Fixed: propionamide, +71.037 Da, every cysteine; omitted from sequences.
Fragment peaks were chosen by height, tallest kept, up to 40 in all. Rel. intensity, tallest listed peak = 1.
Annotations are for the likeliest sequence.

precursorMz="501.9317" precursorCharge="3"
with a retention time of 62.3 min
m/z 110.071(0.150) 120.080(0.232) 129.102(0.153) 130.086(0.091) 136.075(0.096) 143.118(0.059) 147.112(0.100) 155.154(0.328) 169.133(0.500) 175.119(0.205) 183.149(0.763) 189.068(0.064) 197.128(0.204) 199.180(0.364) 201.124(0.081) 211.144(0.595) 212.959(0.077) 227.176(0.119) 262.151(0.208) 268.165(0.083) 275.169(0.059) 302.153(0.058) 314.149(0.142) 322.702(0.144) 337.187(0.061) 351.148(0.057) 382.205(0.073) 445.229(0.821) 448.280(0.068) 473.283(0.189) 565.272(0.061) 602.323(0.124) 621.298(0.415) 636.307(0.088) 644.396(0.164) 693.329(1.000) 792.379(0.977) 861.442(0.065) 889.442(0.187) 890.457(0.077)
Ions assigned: 175.119 (y1) | 473.283 (y4) | 602.323 (y5) | 861.442 (y8) | 227.176 (b2) | 565.272 (y11-NH3++) | 199.180 (a2)
Hits:
1. LIMGLDGTTEGLQR [90%]
Modifications: none
Precursor mass error: -2.0 ppm
Intensity explained: 12%
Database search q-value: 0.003
From protein: Serine palmitoyltransferase long chain base subunit 3 (SPTLC3, A0ABI0NZP2)
Taxon: Bos taurus
Neutral mass: 1502.773 Da

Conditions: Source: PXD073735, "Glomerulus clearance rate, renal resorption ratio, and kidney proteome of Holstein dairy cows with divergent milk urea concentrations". Taxon: Bos taurus. Conditions of this sample: strain: German Holstein; material: kidney cortex and medulla; medium: total mixed ration, 15% crude protein. The proteins had been digested by trypsin. Which instrument? Q Exactive HF.